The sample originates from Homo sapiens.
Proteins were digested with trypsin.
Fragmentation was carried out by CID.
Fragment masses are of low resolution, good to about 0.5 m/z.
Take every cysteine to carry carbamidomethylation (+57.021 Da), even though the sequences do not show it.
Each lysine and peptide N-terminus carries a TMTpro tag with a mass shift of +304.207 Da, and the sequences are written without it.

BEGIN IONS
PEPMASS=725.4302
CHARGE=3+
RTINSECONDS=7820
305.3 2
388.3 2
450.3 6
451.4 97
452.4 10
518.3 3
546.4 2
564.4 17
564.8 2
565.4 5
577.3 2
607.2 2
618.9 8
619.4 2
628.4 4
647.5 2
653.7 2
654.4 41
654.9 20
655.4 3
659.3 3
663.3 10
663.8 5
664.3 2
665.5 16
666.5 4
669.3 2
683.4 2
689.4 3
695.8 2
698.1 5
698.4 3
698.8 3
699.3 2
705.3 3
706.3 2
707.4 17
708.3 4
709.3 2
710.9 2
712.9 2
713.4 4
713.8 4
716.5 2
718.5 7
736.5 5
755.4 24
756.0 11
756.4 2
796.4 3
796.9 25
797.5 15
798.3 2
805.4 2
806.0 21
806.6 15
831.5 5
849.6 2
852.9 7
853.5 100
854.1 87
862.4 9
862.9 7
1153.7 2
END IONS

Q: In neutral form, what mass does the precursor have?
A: 2173.269 Da = 3 × (m/z − 1.00728).

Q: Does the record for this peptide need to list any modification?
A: Yes, it bears oxidation on M7.

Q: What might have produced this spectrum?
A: {"AGYSPIM[Oxidation]LTALATLK": "confident, 99%"}

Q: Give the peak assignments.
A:
y1	451.4
y1 13C	452.4
y2-H2O	546.4
y2	564.4
y3-H2O	647.5
b10-H2O^2	654.4
b10^2	663.3
y3	665.5
y3 13C	666.5
b4	683.4
y10^2	698.1
y4-H2O	718.5
y4	736.5
b12^2	755.4
b13-H2O^2	796.9
b13^2	806.0
y5-H2O	831.5
y5	849.6
b14-H2O^2	853.5
b14^2 or y13-H2O^2	862.4
b8	1153.7

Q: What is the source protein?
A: KN motif and ankyrin repeat domain-containing protein 2 (KANK2, Q63ZY3), residues 700 to 714.